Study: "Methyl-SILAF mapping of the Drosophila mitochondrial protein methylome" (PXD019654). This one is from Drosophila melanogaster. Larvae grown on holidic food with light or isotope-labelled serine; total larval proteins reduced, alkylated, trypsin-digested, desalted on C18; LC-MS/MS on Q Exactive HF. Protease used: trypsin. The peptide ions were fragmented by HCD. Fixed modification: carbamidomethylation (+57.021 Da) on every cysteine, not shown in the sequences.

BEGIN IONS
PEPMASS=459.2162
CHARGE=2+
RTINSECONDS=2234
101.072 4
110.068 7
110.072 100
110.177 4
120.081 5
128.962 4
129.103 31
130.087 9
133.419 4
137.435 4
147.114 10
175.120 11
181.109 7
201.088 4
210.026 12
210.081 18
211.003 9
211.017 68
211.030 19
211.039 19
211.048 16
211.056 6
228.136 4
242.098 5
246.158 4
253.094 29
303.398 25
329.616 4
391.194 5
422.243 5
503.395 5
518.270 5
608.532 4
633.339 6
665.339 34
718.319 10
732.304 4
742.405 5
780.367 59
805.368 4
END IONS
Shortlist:
1. HDFQTNR 0.95
Mods: none
Mass error: +3.0 ppm
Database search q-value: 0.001
Protein match: LYR motif-containing protein 2 (CG13191, Q6IGM9)
Location: 49-55
Residues whose order the peaks leave open: Q4-N6
Ions assigned:
| m/z | ion |
|---|---|
| 110.072 | imm(H) |
| 780.367 | y6 |
| 665.339 | y5 |
| 253.094 | b2 |
| 175.120 | y1 |
| 120.081 | imm(F) |
| 518.270 | y4 |
| 101.072 | imm(Q) |